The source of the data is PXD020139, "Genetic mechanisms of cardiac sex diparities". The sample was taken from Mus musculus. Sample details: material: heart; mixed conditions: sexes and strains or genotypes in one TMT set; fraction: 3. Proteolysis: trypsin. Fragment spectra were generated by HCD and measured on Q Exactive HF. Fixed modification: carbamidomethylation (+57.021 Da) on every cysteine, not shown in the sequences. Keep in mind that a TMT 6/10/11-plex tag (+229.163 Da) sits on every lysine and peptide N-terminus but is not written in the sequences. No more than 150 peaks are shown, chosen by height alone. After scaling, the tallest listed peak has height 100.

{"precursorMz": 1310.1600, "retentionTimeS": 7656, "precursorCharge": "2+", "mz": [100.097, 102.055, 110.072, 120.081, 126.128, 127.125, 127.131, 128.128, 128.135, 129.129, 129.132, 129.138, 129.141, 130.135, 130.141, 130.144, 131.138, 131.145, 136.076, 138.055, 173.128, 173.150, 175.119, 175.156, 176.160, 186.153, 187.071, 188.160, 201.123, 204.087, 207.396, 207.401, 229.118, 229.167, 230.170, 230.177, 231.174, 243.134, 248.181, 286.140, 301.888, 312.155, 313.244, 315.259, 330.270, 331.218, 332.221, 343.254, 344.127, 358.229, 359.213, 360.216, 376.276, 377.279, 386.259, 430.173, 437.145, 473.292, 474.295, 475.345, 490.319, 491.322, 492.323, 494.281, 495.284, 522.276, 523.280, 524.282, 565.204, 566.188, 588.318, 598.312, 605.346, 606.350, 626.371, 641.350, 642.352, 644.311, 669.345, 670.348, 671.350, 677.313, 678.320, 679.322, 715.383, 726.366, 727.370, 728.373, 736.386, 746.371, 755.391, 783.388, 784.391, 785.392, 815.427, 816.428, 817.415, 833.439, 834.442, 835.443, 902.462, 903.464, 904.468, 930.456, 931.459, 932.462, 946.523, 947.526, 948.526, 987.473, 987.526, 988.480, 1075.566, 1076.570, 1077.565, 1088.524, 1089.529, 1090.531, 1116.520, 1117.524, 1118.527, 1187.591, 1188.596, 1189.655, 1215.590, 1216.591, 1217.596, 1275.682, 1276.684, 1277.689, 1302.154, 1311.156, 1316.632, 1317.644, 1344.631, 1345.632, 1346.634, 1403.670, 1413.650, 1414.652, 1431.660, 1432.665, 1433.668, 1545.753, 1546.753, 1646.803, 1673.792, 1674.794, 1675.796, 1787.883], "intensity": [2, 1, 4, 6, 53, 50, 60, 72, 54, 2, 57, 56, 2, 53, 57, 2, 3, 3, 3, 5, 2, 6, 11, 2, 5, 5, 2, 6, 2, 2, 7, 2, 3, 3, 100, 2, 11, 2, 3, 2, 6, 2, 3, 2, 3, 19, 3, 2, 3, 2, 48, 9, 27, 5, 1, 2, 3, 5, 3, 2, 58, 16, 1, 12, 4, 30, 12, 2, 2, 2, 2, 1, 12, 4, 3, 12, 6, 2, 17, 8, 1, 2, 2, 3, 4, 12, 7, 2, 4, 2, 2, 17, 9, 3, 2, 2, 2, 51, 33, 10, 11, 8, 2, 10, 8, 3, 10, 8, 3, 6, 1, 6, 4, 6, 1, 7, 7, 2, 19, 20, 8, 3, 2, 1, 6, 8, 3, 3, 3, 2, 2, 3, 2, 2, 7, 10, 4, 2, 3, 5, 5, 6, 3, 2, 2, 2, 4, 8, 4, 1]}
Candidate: EYFGGFGEVESIELPMDNK - 0.99
Modified residues: only the fixed ones | Molecular formula: C113[13C]8H181N23[15N]2O37S | Theoretical neutral mass: 2618.2980 Da | Bonds covered: 18 of 18 | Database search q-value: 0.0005 | From protein: Heterogeneous nuclear ribonucleoprotein D0 (Hnrnpd, Q60668) | Residues: 200-218 | Protein's organism: Mus musculus | Neutral mass: 2618.305 Da
Marked peaks:
230.170: whole tag
128.128: tag reporter
127.131: tag reporter
490.319: y2
129.132: tag reporter
130.141: tag reporter
129.138: tag reporter
128.135: tag reporter
130.135: tag reporter
126.128: tag reporter
833.439: y5
127.125: tag reporter
359.213: b1
834.442: y5 13C
522.276: b2
376.276: y1
1117.524: b8 13C
1116.520: b8
331.218: a1
783.388: b5
669.345: b3
491.322: y2 13C
641.350: a3
523.280: b2 13C
494.281: a2
726.366: b4
605.346: y3
231.174: whole tag 13C
902.462: a6
930.456: b6
1345.632: b10 13C
835.443: y5 13C2
946.523: y6
784.391: b5 13C
360.216: b1 13C
903.464: a6 13C
947.526: y6 13C
670.348: b3 13C
1216.591: b9 13C
1118.527: b8 13C2
931.459: b6 13C
1089.529: a8 13C
727.370: b4 13C
1088.524: a8
1344.631: b10
120.081: immonium F
987.473: b7
1432.665: b11 13C
1215.590: b9
988.480: b7 13C
642.352: a3 13C
1431.660: b11
473.292: y2-NH3
377.279: y1 13C
495.284: a2 13C
1075.566: y7
1346.634: b10 13C2
1673.792: b13
606.350: y3 13C
736.386: y4
332.221: a1 13C
1433.668: b11 13C2
1276.684: y9 13C
131.138: tag reporter
932.462: b6 13C2
1217.596: b9 13C2
131.145: tag reporter
948.526: y6 13C2
1275.682: y9
136.076: immonium Y
1187.591: a9
344.127: internal PMD
474.295: y2-NH3 13C
785.392: b5 13C2
1413.650: b11-H2O
229.118: internal EV
1090.531: a8 13C2
201.123: internal SI
1188.596: a9 13C
755.391: a5
904.468: a6 13C2
728.373: b4 13C2
1316.632: a10
187.071: internal GE
815.427: y5-H2O
173.128: internal SI-CO
1403.670: a11
524.282: b2 13C2
129.129: tag reporter
130.144: tag reporter
243.134: internal IE
1277.689: y9 13C2
129.141: tag reporter
1317.644: a10 13C
286.140: internal GEV
816.428: y5-H2O 13C
588.318: y3-NH3
671.350: b3 13C2
102.055: immonium E
492.323: y2 13C2